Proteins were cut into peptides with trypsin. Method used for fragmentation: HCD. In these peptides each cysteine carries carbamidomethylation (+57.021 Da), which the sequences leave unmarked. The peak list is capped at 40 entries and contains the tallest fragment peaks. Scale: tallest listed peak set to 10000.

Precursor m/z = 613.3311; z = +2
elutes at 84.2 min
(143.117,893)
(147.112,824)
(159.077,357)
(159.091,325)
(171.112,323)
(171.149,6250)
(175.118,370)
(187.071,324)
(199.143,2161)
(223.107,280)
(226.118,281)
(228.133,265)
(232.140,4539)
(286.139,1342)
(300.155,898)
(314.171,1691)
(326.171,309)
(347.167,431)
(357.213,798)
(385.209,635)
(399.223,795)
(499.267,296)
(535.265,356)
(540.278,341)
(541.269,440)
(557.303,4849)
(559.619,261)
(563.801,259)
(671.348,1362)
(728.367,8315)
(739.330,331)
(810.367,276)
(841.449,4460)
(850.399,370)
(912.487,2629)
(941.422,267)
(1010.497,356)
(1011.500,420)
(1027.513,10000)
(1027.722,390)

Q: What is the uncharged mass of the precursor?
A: 1224.648 Da, found by subtracting 1.00728 from the m/z and multiplying the difference by 2.

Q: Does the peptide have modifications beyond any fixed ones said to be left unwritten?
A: Modifications to report: none.

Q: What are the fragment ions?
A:
y1: 175.118
y2: 232.140
y3: 347.167
y5: 557.303
y6: 671.348
y7: 728.367
y8: 841.449
y9: 912.487
y10: 1027.513
y11(2+): 563.801
b2: 199.143
b3: 314.171
b4: 385.209
y5-NH3: 540.278
y10-NH3: 1010.497
a2: 171.149
a4: 357.213
internal LG-CO: 143.117
internal DA-CO: 159.077
internal LG: 171.112
internal DA: 187.071
internal VDA: 286.139
internal DAL: 300.155
internal PID: 326.171
internal VDAL: 399.223
y10-NH3+i: 1011.500

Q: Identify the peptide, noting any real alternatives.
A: VVDALGNPIDGR
Probability correct: 0.99

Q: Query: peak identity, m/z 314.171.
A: Ion b3 is the peak at m/z 314.171: the first 3 residues (VVD), charge 1+.

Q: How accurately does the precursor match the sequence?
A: That is an error of +1.1 ppm, since the calculated m/z is 613.3304.

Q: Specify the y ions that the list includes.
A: y1, y2, y3, y5, y6, y7, y8, y9, y10 and y11.